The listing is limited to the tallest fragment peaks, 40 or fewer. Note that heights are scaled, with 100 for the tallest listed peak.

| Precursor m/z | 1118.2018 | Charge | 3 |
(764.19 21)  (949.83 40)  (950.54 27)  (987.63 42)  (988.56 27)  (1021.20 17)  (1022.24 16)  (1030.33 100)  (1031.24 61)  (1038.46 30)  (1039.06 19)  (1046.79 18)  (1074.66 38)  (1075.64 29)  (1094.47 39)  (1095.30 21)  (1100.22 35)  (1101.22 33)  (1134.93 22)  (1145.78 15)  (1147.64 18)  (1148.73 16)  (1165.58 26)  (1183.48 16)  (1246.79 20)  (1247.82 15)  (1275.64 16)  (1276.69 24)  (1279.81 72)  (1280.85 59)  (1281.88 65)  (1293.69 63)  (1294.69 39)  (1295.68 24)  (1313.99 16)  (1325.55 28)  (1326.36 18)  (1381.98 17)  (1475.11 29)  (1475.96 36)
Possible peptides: {"ENSLFTVC[+57.0215]DVQPDGTVLTETASGNLDAIQEK isolated at M+1": "low"}
Measured neutral mass: 3351.584 Da (M+1 peak)
Interpreted peaks:
y9 987.63
y10 1074.66
y11 1145.78
y12 1246.79
y20++ 1030.33
y21++ 1094.47
b10 1165.58
b11 1293.69
b22++ 1183.48
b25++ 1325.55
b28++ 1475.11
y20-H2O++ 1021.20
b10-H2O 1147.64
b11-H2O 1275.64
b11-NH3 1276.69
y9 isotope 988.56
y10 isotope 1075.64
b10-H2O isotope 1148.73
y12 isotope 1247.82
b11 isotope 1294.69

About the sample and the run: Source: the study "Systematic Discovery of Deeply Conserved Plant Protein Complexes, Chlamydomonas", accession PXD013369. The sample comes from Chlamydomonas reinhardtii. Sample details: run type: fraction series; strain: UTEX 2337 (cell wall-less); material: whole cells; extract: nuclear extract (CelLytic PN kit); method: size exclusion fractionation (BioSep-SEC-s4000), Orbitrap Fusion; fraction: 27. The proteins were cleaved with trypsin. Fragment masses are of low resolution, good to about 0.5 m/z.